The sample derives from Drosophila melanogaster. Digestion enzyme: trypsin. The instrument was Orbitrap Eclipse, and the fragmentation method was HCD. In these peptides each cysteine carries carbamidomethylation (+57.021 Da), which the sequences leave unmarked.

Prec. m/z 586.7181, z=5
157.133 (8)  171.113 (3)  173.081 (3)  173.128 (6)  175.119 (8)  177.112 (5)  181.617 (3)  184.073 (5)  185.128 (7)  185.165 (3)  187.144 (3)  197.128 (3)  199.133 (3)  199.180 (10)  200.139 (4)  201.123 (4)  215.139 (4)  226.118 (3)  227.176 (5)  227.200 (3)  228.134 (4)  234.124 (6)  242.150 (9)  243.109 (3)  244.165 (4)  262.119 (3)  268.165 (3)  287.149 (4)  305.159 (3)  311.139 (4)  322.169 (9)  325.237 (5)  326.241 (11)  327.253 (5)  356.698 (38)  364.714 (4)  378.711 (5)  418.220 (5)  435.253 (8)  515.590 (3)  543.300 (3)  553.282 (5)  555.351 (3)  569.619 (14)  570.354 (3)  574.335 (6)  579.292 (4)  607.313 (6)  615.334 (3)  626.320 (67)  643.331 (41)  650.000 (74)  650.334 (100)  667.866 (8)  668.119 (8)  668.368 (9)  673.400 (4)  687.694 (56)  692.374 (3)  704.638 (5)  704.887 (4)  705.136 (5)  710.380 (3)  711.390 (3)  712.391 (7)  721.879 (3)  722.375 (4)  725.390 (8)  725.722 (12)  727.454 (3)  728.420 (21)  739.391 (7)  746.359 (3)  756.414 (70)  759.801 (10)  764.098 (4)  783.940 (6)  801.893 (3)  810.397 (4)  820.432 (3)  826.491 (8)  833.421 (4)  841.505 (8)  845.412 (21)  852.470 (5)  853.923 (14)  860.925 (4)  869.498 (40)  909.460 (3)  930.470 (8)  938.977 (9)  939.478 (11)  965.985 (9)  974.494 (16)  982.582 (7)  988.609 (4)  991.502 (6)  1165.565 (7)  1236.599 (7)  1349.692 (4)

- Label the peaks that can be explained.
  175.119 = y1+, 712.391 = y5+, 356.698 = y5++, 853.923 = y13++, 569.619 = y13+++, 607.313 = y14+++, 938.977 = y15++, 626.320 = y15+++, 974.494 = y16++, 650.000 = y16+++, 687.694 = y17+++, 725.390 = y18+++, 262.119 = b2+, 418.220 = b3+, 643.331 = b5+, 322.169 = b5++, 756.414 = b6+, 378.711 = b6++, 869.498 = b7+, 435.253 = b7++, 982.582 = b8+, 305.159 = y2-NH3+, 721.879 = y11-NH3++, 801.893 = y12-NH3++, 845.412 = y13-NH3++, 965.985 = y16-NH3++, 739.391 = b6-NH3+, 852.470 = b7-NH3+, 234.124 = a2+, 615.334 = a5+, 728.420 = a6+, 841.505 = a7+, 157.133 = internal IA-CO, 171.113 = internal GI, 173.128 = internal IS-CO, 185.128 = internal IA, 199.180 = internal II-CO, 201.123 = internal IS, 226.118 = internal PQ, 227.176 = internal II, 242.150 = internal QI, 650.334 = y16+++ isotope, 722.375 = y11-NH3++ isotope, 725.722 = y18+++ isotope, 939.478 = y15++ isotope

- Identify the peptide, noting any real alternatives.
  NFRPQIIIAGISCYSRLLDYARFR
Certainty: high, 99%

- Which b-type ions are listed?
  b2, b3, b5, b6, b7 and b8.

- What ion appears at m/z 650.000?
  What appears at m/z 650.000 is y16+++, namely the last 16 residues (AGISCYSRLLDYARFR), charge 3+.

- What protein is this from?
  Serine hydroxymethyltransferase (Shmt, Q9W457), residues 247 to 270.